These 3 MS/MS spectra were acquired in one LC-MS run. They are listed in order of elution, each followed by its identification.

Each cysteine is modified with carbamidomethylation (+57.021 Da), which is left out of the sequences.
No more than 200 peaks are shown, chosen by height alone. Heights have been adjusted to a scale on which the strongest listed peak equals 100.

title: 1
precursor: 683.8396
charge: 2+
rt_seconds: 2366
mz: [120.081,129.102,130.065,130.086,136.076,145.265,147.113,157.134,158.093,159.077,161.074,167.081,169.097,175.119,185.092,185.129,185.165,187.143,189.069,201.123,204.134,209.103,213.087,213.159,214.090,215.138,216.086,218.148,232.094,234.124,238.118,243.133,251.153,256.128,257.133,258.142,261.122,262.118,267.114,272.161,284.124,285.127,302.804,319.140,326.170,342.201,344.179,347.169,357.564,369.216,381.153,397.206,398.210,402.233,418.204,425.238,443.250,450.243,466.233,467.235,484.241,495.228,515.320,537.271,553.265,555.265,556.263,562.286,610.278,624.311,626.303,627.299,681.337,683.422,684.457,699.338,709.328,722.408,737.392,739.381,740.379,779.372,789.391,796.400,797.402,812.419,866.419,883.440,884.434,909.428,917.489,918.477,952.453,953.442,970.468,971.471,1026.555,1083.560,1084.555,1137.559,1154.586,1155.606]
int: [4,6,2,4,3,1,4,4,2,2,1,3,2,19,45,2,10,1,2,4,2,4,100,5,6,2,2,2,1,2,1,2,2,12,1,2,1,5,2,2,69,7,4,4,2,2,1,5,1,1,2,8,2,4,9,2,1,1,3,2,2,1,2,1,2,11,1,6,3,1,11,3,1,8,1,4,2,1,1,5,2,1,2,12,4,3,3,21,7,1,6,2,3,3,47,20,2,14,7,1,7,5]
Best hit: [+26.0157]-DAALSSGLAHAGDR (strong, 85%)
Error: +0.7 ppm
What each peak is: y1+ = 175.119 | y3+ = 347.169 | y4+ = 418.204 | y5+ = 555.265 | y6+ = 626.303 | y7+ = 739.381 | y8+ = 796.400 | y9+ = 883.440 | y10+ = 970.468 | y11+ = 1083.560 | y12+ = 1154.586 | b2+ = 213.087 | b3+ = 284.124 | b4+ = 397.206 | b5+ = 484.241 | b9+ = 812.419 | y1-NH3+ = 158.093 | y8-NH3+ = 779.372 | y9-NH3+ = 866.419 | y10-H2O+ = 952.453 | y10-NH3+ = 953.442 | y12-NH3+ = 1137.559 | b5-H2O+ = 466.233 | b6-H2O+ = 553.265 | b7-H2O+ = 610.278 | a2+ = 185.092 | a3+ = 256.128 | int. AL-CO = 157.134 | int. AL = 185.129 | int. LS = 201.123 | int. AH = 209.103 | int. SSG = 232.094 | int. SGL = 258.142 | int. ALS = 272.161 | int. HAGD = 381.153 | b2+ isotope = 214.090 | a3+ isotope = 257.133 | b3+ isotope = 285.127 | b4+ isotope = 398.210 | y5+ isotope = 556.263 | y7+ isotope = 740.379 | y8+ isotope = 797.402 | y10+ isotope = 971.471 | y11+ isotope = 1084.555

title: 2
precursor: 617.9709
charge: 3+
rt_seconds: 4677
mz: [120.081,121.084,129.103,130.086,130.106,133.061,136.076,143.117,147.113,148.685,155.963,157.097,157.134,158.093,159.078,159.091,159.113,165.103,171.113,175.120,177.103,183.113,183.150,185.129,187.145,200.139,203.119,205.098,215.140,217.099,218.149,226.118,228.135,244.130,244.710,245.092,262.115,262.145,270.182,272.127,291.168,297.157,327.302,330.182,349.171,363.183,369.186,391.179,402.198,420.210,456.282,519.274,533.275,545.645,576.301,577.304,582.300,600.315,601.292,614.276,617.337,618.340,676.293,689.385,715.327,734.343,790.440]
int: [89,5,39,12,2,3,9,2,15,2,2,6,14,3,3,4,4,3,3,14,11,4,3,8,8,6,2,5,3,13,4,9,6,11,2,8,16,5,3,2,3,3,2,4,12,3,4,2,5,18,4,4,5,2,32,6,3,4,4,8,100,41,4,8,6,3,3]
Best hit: FNLDKVDN[+0.9840]DTLGVASDK (strong, 90%)
Formula: C79H126N20O31
Error: +0.6 ppm
What each peak is: y1+ = 147.113 | y2+ = 262.145 | y3+ = 349.171 | y4+ = 420.210 | y5+ = 519.274 | y6+ = 576.301 | y7+ = 689.385 | y8+ = 790.440 | b2+ = 262.115 | y1-H2O+ = 129.103 | y1-NH3+ = 130.086 | y2-H2O+ = 244.130 | y4-H2O+ = 402.198 | b2-NH3+ = 245.092 | b5-H2O+ = 600.315 | b5-NH3+ = 601.292 | int. LG-CO = 143.117 | int. GV = 157.097 | int. AS = 159.078 | int. LG = 171.113 | int. TL-CO = 187.145 | int. NL-CO = 200.139 | int. TL = 215.140 | int. NL = 228.135 | int. LGV = 270.182 | int. LDKV = 456.282 | immonium F = 120.081 | immonium F isotope = 121.084 | y1-H2O+ isotope = 130.106 | y6+ isotope = 577.304

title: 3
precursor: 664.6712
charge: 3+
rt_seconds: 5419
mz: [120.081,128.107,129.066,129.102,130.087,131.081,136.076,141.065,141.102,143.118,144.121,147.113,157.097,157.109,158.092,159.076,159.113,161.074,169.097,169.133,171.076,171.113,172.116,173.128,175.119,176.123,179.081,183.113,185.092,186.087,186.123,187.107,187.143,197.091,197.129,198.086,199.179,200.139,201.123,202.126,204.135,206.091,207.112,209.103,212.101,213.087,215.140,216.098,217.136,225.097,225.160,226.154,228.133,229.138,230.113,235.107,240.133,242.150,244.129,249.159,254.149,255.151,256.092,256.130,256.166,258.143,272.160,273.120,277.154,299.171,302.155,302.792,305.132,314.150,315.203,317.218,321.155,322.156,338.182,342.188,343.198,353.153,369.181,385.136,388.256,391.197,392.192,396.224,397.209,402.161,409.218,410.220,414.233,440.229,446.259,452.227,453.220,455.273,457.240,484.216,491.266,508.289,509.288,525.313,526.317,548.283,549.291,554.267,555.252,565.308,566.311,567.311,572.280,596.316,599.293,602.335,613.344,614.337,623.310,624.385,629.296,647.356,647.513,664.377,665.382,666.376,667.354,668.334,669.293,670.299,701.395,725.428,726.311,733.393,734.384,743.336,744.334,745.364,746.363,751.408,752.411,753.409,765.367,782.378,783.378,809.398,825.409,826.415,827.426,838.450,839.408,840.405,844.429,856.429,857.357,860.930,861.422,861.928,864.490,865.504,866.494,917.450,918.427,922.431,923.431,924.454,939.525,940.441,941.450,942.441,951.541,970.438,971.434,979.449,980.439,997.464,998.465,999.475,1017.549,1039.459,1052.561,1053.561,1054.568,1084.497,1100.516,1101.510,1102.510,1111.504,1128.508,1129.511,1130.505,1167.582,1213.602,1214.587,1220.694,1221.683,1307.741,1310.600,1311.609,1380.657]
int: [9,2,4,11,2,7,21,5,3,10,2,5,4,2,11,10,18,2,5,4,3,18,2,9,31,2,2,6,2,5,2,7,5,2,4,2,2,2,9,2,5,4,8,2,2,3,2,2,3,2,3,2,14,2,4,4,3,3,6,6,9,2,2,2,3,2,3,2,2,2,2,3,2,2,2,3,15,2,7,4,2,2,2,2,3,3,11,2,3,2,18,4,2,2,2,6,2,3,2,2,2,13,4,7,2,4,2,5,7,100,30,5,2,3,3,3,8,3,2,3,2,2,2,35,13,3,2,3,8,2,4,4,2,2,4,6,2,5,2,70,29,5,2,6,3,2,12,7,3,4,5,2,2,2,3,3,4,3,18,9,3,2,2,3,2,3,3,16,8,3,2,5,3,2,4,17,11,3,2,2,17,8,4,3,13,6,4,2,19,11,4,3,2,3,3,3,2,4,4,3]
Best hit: GTLNARPDN[+0.9840]GMLSVGVAYR (very strong, 99%)
Formula: C84H138N26O28S
Error: +1.2 ppm
What each peak is: y1+ = 175.119 | y2+ = 338.182 | y3+ = 409.218 | y4+ = 508.289 | y5+ = 565.308 | y7+ = 751.408 | y8+ = 864.490 | y10+ = 1052.561 | y11+ = 1167.582 | y16++ = 860.930 | b2+ = 159.076 | b3+ = 272.160 | b5+ = 457.240 | b6+ = 613.344 | b9+ = 940.441 | b10+ = 997.464 | b11+ = 1128.508 | y1-H2O+ = 157.109 | y1-NH3+ = 158.092 | y2-NH3+ = 321.155 | y3-NH3+ = 392.192 | y5-NH3+ = 548.283 | y6-NH3+ = 647.356 | y7-H2O+ = 733.393 | y7-NH3+ = 734.384 | b2-H2O+ = 141.065 | b3-H2O+ = 254.149 | b6-NH3+ = 596.316 | b9-H2O+ = 922.431 | b10-H2O+ = 979.449 | b10-NH3+ = 980.439 | a2+ = 131.081 | a11+ = 1100.516 | int. VG-CO = 129.102 | int. VA-CO = 143.118 | int. VG = 157.097 | int. SV-CO = 159.113 | int. SV-H2O = 169.097 | int. VA = 171.113 | int. LS-CO = 173.128 | int. LS-H2O = 183.113 | int. PD-CO = 185.092 | int. NA = 186.087 | int. SV = 187.107 | int. TL-CO = 187.143 | int. TL-H2O = 197.129 | int. LN-CO = 200.139 | int. LS = 201.123 | int. AY-CO = 207.112 | int. PD = 213.087 | int. TL = 215.140 | int. LN = 228.133 | int. AY = 235.107 | int. SVG = 244.129 | int. VGV = 256.166 | int. LNA = 299.171 | int. GML = 302.155 | int. NAR = 342.188 | int. SVGV = 343.198 | int. PDN[+0.9840]G = 385.136 | int. GVAY = 391.197 | int. LNAR = 455.273 | int. RPDN[+0.9840] = 484.216 | immonium Y = 136.076 | int. VA-CO isotope = 144.121 | int. VA isotope = 172.116 | y1+ isotope = 176.123 | int. LS isotope = 202.126 | int. LN isotope = 229.138 | b3-H2O+ isotope = 255.151 | y2-NH3+ isotope = 322.156 | y3+ isotope = 410.220 | y4+ isotope = 509.288 | y5-NH3+ isotope = 549.291 | y5+ isotope = 566.311 | y5+ 2nd isotope = 567.311 | y7+ isotope = 752.411 | y7+ 2nd isotope = 753.409 | b9-H2O+ isotope = 923.431 | b9+ isotope = 941.450 | b10+ isotope = 998.465 | b10+ 2nd isotope = 999.475 | y10+ isotope = 1053.561 | y10+ 2nd isotope = 1054.568 | a11+ isotope = 1101.510 | a11+ 2nd isotope = 1102.510 | b11+ isotope = 1129.511 | b11+ 2nd isotope = 1130.505

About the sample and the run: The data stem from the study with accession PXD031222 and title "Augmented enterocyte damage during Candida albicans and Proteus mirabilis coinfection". Organisms in this study: Candida albicans and Proteus mirabilis HI4320. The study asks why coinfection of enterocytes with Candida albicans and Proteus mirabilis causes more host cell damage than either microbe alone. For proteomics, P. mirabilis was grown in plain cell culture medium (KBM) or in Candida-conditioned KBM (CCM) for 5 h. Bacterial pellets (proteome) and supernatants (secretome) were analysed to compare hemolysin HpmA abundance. Sample conditions: strain: HI4320; medium: KBM cell culture medium; treatment: none (unconditioned medium); time: 5 h. Protein digestion was performed with trypsin. The instrument in this experiment was Q Exactive HF.